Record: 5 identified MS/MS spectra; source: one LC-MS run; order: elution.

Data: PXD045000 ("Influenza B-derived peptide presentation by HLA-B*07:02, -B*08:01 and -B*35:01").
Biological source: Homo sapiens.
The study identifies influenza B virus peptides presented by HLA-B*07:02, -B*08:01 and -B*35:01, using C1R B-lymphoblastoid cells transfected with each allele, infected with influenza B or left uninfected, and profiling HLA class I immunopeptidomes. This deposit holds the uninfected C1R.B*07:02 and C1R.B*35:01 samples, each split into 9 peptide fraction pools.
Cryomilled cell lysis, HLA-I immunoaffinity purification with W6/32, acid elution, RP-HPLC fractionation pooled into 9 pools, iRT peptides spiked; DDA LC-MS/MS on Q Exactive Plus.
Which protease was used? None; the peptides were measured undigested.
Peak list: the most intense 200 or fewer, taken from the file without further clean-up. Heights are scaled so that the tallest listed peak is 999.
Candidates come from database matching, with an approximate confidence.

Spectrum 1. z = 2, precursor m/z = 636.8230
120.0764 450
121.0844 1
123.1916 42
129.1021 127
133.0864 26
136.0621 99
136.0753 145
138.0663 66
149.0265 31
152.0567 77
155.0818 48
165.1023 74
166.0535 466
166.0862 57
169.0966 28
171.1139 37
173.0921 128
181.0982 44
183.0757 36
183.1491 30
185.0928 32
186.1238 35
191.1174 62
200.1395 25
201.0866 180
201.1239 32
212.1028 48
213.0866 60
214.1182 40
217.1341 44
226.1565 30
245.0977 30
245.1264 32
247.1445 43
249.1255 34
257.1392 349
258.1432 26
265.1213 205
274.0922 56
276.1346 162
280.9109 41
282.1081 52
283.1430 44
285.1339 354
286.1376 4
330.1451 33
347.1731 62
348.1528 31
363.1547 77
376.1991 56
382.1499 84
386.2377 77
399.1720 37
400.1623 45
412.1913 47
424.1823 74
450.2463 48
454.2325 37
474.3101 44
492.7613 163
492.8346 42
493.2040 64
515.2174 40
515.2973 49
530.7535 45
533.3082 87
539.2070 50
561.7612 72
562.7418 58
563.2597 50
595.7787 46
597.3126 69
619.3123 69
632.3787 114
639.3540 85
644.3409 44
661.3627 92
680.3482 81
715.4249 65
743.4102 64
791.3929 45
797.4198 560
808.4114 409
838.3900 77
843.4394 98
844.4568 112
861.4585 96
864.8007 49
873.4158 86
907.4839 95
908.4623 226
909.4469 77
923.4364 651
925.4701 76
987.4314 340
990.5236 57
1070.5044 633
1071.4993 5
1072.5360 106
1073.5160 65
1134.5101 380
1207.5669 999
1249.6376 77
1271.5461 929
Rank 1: EAFQGTKVFVM[+15.9949] (prob. 99%)
Elemental formula: C58H89N13O17S
Intensity explained: 23%
Organism: Homo sapiens
Measured neutral mass: 1271.631 Da
Peak annotations: y1 = 166.05, y2 = 265.12, y3 = 412.19, y5 = 639.35, y7 = 797.42, y8 = 925.47, y9 = 1072.54, b2 = 201.09, b3 = 348.15, b8 = 861.46, y2-64 = 201.12, y8-18 = 907.48, y8-17 = 908.46, y8-18^2+ = 454.23, b2-18 = 183.08, b3-18 = 330.15, b5-18 = 515.22, b8-18 = 843.44, b9-18 = 990.52, a2 = 173.09, int AFQ = 347.17, int GTKV = 386.24, int KVFV = 474.31
Likely also present: HFDQM[+15.9949]FQRF (2+, m/z 636.29): y1 = 166.09, b2 = 285.13, b3 = 400.16, y3 = 450.25, y4 = 597.31, y7 = 987.43

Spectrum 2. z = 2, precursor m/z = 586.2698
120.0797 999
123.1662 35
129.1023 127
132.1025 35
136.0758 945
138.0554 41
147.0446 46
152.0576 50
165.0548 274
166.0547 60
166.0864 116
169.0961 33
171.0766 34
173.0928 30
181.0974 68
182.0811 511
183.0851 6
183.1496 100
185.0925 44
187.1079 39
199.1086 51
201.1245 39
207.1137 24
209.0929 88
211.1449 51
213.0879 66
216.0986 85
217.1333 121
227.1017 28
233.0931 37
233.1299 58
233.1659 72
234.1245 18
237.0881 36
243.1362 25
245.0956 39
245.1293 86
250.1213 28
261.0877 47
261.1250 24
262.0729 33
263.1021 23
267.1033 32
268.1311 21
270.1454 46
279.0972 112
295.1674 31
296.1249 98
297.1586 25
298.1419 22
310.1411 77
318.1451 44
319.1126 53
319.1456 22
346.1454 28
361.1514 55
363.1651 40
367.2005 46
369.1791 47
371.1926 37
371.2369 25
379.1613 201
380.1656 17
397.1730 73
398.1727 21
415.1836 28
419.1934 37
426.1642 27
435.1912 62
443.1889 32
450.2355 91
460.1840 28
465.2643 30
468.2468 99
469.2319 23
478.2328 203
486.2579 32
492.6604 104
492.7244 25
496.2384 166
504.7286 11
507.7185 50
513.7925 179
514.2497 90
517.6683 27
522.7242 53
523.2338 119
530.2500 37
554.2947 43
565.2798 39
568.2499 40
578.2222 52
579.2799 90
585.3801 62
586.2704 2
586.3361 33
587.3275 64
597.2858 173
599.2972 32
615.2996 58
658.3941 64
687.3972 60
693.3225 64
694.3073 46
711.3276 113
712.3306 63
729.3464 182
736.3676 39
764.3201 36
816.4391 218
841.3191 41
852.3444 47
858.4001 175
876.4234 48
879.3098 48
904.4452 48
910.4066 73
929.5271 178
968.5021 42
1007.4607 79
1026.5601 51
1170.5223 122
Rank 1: EPTSVTNFNY (prob. 99%)
Elemental formula: C52H74N12O19
Intensity explained: 45%
Organism: Homo sapiens
Measured neutral mass: 1170.525 Da
Peak annotations: y1 = 182.08, y2 = 296.12, y3 = 443.19, b2 = 227.10, b4 = 415.18, b5 = 514.25, b6 = 615.30, b7 = 729.35, b8 = 876.42, y2-17 = 279.10, y3-17 = 426.16, b2-18 = 209.09, b3-18 = 310.14, b4-18 = 397.17, b5-18 = 496.24, b6-18 = 597.29, b7-18 = 711.33, b8-18 = 858.40, a2 = 199.11, a5 = 486.26, prec^2+ = 586.27, int SV-18 = 169.10, int SV = 187.11, int VT = 201.12, int TN = 216.10, int TNF = 363.17, F immonium = 120.08, Y immonium = 136.08, y1 13C = 183.09, b4-18 13C = 398.17, b7-18 13C = 712.33

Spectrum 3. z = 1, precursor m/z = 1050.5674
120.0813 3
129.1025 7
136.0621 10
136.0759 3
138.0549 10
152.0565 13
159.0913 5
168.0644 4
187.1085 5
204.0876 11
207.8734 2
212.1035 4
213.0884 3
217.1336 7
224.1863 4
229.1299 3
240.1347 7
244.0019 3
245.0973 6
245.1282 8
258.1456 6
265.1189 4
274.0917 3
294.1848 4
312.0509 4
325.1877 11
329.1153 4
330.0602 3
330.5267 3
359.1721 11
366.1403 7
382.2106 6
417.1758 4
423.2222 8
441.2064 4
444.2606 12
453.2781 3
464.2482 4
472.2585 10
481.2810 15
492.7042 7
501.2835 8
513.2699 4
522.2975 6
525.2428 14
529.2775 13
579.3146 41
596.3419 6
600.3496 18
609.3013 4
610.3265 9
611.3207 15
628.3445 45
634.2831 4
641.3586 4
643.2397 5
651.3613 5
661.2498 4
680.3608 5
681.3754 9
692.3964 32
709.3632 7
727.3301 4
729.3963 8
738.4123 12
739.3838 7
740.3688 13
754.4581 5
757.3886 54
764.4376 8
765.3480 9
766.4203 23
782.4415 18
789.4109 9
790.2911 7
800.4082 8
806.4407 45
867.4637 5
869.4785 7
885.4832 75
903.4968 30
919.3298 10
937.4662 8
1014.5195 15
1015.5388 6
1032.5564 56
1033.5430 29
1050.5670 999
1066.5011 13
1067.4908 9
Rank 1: FPNIGVEKF (prob. 99%)
Elemental formula: C51H75N11O13
Intensity explained: 82%
Organism: Homo sapiens
Measured neutral mass: 1049.560 Da
Peak annotations: y2 = 294.18, y3 = 423.22, y4 = 522.30, y5 = 579.31, y6 = 692.40, y7 = 806.44, y8 = 903.50, b2 = 245.13, b3 = 359.17, b4 = 472.26, b5 = 529.28, b6 = 628.34, b7 = 757.39, b8 = 885.48, y7-17 = 789.41, b6-18 = 610.33, b6-17 = 611.32, b7-18 = 739.38, b7-17 = 740.37, b8-18 = 867.46, a2 = 217.13, a4 = 444.26, a5 = 501.28, a6 = 600.35, a7 = 729.40, prec-18 = 1032.56, prec-17 = 1033.54, prec = 1050.57, int PN = 212.10, int EK-18 = 240.13, int EK = 258.15, int PNI = 325.19, int PNIG = 382.21, int PNIGV = 481.28, F immonium = 120.08

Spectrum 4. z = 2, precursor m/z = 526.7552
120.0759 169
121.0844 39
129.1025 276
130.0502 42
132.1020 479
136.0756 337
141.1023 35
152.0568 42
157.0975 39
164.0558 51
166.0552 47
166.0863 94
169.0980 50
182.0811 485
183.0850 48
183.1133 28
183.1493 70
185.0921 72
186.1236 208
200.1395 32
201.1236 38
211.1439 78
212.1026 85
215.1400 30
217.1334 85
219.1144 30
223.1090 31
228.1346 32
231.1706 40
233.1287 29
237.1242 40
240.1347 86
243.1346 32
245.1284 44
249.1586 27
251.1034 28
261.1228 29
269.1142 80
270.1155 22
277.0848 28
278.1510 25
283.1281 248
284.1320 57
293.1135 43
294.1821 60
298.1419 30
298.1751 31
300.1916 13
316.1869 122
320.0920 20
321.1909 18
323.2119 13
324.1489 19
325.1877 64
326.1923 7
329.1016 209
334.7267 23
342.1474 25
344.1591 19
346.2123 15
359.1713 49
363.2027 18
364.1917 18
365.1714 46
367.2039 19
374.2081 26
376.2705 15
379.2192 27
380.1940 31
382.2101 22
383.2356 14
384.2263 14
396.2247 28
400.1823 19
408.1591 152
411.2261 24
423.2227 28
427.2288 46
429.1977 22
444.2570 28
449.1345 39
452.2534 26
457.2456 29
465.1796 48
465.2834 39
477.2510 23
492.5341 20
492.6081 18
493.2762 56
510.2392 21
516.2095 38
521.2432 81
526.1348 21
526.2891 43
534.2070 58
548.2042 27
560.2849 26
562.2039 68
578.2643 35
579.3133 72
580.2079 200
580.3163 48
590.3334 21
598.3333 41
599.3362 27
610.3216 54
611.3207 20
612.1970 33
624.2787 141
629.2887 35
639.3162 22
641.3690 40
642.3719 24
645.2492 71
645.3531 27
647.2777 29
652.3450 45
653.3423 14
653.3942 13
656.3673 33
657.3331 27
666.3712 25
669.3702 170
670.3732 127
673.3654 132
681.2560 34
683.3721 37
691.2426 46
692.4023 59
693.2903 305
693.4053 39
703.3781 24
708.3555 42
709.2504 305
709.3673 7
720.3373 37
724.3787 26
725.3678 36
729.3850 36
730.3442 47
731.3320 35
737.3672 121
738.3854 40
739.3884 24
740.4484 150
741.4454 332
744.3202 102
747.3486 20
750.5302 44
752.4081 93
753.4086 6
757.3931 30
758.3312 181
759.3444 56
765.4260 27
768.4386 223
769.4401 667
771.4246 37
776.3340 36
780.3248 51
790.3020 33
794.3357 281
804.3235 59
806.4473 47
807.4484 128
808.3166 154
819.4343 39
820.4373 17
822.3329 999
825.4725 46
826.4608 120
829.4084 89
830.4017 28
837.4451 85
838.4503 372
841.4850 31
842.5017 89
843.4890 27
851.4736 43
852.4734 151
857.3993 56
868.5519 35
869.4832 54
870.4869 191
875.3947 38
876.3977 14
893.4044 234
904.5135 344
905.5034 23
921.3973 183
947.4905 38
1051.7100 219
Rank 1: IPYM[+15.9949]GDEVL (prob. 99%)
Elemental formula: C47H73N9O16S
Intensity explained: 28%
Organism: Homo sapiens
Measured neutral mass: 1051.496 Da
Peak annotations: y1 = 132.10, y2 = 231.17, b2 = 211.14, b3 = 374.21, b4 = 521.24, b5 = 578.26, b6 = 693.29, b7 = 822.33, b8 = 921.40, b4-64 = 457.25, b6-64 = 629.29, b7-64 = 758.33, b7-18 = 804.32, b8-64 = 857.40, a2 = 183.15, a3 = 346.21, a7 = 794.34, a8 = 893.40, int M[+15.9949]GD = 320.09, int PYM[+15.9949] = 408.16, int M[+15.9949]GDE = 449.13, int PYM[+15.9949]G = 465.18, int PYM[+15.9949]GD = 580.21, int PYM[+15.9949]GDE = 709.25, Y immonium = 136.08
Likely also present: FPNIGVEKF (2+, m/z 525.79): y1 = 166.09, b2 = 245.13, y2 = 294.18, b3 = 359.17, y3 = 423.22, y5 = 579.31, y6 = 692.40

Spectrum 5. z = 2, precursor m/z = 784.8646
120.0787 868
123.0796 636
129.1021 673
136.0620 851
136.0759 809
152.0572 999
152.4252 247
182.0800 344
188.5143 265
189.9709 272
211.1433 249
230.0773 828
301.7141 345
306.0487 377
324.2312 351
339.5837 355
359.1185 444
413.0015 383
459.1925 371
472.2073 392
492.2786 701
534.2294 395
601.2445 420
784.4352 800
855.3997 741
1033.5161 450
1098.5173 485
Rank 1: NDELEIIEGM[+15.9949]KFD (prob. 90%)
Elemental formula: C67H105N15O26S
Intensity explained: 29%
Organism: Homo sapiens
Measured neutral mass: 1567.715 Da
Peak annotations: y7 = 855.40, b2 = 230.08, b3 = 359.12, b4 = 472.21, b5 = 601.24, y9-64 = 1033.52, F immonium = 120.08